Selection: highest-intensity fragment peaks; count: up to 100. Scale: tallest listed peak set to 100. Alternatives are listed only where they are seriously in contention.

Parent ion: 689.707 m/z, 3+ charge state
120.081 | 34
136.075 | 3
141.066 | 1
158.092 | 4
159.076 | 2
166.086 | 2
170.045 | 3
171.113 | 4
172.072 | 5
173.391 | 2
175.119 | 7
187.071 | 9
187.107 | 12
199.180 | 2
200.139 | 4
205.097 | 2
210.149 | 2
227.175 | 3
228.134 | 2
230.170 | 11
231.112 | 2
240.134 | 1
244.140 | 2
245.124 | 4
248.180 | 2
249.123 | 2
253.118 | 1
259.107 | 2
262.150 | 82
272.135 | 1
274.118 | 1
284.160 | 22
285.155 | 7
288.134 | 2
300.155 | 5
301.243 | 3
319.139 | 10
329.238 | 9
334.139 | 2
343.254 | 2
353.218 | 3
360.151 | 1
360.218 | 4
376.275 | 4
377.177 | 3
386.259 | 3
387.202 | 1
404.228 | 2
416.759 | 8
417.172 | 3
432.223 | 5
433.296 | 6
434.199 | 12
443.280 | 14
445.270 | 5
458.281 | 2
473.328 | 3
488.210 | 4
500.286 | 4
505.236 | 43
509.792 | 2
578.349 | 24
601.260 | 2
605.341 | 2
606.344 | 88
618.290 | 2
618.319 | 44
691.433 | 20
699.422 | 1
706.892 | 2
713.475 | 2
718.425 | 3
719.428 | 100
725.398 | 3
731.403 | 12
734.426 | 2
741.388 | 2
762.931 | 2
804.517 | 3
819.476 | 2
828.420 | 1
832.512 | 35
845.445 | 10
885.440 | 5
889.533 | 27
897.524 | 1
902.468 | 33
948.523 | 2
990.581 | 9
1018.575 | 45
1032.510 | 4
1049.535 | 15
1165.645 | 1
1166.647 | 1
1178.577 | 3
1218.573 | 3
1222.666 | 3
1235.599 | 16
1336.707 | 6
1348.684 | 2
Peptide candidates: {"(tmt)-VGGYILGEFGNLIAGDSR": "near certain, 99%"}
Modified residues: a TMT 6/10/11-plex tag on the N-terminus | Formula: C90[13C]4H148N23[15N]O28 | Theoretical neutral mass: 2066.0999 Da | Intensity explained: 86% | Cleavages seen: 17 of 17
Peak labels:
- imm(F), 120.08
- imm(Y), 136.08
- y1-NH3, 158.09
- internal-GE-CO, 159.08
- internal-LG, 171.11
- internal-GN, 172.07
- y1, 175.12
- internal-GE, 187.07
- internal-IL-CO, 199.18
- internal-NL-CO, 200.14
- internal-FG, 205.10
- internal-IL, 227.18
- internal-NL, 228.13
- tag ion, 230.17
- y2-H2O, 244.14
- y2-NH3, 245.12
- y2, 262.15
- internal-GNL, 285.16
- internal-LGE, 300.16
- a1, 301.24
- internal-FGN, 319.14
- b1, 329.24
- internal-GEF, 334.14
- y3-NH3, 360.15
- y3, 377.18
- b2, 386.26
- y4-NH3, 417.17
- internal-FGNL, 432.22
- y4, 434.20
- b3, 443.28
- y5-NH3, 488.21
- y5, 505.24
- a4, 578.35
- b4, 606.34
- y6, 618.32
- a5, 691.43
- b5, 719.43
- y7, 731.40
- a6, 804.52
- y8-NH3, 828.42
- b6, 832.51
- y8, 845.45
- y9-NH3, 885.44
- b7, 889.53
- y9, 902.47
- a8, 990.58
- b8, 1018.58
- y10-NH3, 1032.51
- y10, 1049.54
- b9, 1165.65
- b9 M+1, 1166.65
- y11, 1178.58
- y12-NH3, 1218.57
- b10, 1222.67
- y12, 1235.60
- b11, 1336.71
- y13, 1348.68

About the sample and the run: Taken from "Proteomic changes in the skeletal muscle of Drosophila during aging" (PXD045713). Material from Drosophila melanogaster was analysed. Sample conditions: run type: fraction series; strain: w1118; material: thorax (skeletal muscle), male; mixed conditions: age 1 week and 8 weeks; fraction: 10. Protease for the digest: trypsin. Peptides were fragmented with HCD and the spectra were recorded on Orbitrap Fusion.